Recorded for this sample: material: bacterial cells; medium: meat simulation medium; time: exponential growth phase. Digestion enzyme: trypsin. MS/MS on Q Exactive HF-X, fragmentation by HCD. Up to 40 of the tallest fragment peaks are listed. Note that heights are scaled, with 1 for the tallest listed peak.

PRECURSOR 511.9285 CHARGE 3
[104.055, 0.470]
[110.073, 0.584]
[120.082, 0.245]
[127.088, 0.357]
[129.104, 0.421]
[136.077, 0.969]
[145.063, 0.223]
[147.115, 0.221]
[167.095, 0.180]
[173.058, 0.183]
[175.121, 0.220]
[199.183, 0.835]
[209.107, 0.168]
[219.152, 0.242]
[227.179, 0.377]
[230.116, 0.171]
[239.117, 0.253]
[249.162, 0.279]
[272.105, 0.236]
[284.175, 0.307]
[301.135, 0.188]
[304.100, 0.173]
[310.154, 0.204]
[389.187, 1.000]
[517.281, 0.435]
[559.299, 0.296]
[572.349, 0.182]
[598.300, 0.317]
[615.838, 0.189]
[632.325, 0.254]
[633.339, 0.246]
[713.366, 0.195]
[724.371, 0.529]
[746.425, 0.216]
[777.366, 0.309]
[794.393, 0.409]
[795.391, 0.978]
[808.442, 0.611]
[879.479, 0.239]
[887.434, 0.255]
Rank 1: N[Deamidated]GMITHAPLAQDHK (confidence 0.95)
Share of listed intensity explained: 31%; Source protein: Phosphoribosylamine--glycine ligase (purD, A0AB35FZ96); Species: Leuconostoc gelidum
Annotation:
147.115 y1
284.175 y2
598.300 y5
808.442 y7
879.479 y8
559.299 y10(2+)
615.838 y11(2+)
173.058 b2
304.100 b3
129.104 y1-18
145.063 a2
310.154 int THA
104.055 imm(M)
110.073 imm(H)